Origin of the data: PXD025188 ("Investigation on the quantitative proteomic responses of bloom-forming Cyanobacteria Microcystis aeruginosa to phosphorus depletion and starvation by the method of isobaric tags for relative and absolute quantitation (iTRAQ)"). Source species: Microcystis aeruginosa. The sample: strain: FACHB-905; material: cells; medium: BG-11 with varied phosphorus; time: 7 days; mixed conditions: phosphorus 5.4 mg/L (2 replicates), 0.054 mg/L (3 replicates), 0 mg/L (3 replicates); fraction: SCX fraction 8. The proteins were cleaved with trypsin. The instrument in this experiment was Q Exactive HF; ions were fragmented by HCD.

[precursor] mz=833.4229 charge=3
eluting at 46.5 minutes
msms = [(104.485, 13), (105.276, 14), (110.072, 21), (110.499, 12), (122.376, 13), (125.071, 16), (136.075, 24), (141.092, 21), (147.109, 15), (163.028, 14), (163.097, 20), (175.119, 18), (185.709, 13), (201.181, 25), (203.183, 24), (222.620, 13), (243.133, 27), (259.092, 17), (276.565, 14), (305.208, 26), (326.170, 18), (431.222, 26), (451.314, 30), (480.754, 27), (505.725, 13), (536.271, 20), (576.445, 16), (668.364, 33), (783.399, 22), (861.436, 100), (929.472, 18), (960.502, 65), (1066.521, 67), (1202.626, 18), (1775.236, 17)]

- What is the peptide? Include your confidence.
  1) [iTRAQ8plex]-AC[Carbamidomethyl]PLDVLEMVPWDGC[Carbamidomethyl]K[iTRAQ8plex] [99%]

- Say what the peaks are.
  451.31 y1+, 668.36 y3+, 783.40 y4+, 1066.52 y6+, 536.27 b2+, 861.44 b5+, 960.50 b6+, 1202.63 b8+, 326.17 y3-NH3++, 243.13 internal LE, 305.21 cleaved tag